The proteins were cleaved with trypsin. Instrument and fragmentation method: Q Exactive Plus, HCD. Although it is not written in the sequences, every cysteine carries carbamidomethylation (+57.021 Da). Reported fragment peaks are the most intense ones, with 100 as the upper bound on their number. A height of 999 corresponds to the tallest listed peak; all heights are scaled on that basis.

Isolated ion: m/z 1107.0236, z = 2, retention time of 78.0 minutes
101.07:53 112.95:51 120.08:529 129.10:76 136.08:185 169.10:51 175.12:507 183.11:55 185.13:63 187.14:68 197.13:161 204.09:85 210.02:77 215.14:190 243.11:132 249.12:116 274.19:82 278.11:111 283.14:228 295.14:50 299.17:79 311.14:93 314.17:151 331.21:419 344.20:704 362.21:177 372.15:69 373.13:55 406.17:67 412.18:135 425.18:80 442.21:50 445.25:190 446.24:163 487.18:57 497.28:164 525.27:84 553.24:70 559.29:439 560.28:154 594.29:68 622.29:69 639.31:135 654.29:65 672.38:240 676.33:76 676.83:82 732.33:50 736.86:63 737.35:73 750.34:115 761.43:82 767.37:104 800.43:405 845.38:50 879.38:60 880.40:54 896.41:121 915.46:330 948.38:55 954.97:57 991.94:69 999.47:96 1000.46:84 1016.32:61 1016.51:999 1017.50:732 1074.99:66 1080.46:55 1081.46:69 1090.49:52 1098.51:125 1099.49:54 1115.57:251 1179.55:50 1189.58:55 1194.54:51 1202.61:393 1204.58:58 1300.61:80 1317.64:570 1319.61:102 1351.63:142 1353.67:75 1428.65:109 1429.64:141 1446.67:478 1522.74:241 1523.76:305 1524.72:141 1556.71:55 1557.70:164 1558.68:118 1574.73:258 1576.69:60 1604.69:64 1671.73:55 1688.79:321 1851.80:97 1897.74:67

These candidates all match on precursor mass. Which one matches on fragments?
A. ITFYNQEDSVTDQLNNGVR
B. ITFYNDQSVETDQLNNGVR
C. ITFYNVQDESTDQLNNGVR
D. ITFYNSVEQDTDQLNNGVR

The answer is A.

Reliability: 0.99
Interpreted peaks: y1 175.12; y2 274.19; y3 331.21; y4 445.25; y5 559.29; y6 672.38; y7 800.43; y8 915.46; y9 1016.51; y10 1115.57; y11 1202.61; y12 1317.64; y13 1446.67; y14 1574.73; y15 1688.79; b2 215.14; b3 362.21; b4 525.27; b5 639.31; b6 767.37; b7 896.41; y9-17 999.47; y12-17 1300.61; y13-17 1429.64; y14-18 1556.71; y14-17 1557.70; y15-17 1671.73; b2-18 197.13; b3-18 344.20; b5-17 622.29; b6-17 750.34; b7-17 879.38; b9-18 1080.46; a2 187.14; parent-17^2 1098.51; internal-NQ 243.11; internal-TF 249.12; internal-YN 278.11; internal-FY-28 283.14; internal-FY 311.14; internal-NQE 372.15; internal-QED 373.13; internal-YNQ 406.17; internal-TFY 412.18; internal-FYN 425.18; internal-NQED 487.18; internal-FYNQ 553.24; imm(Q) 101.07; imm(F) 120.08; imm(Y) 136.08; b9-18 iso1 1081.46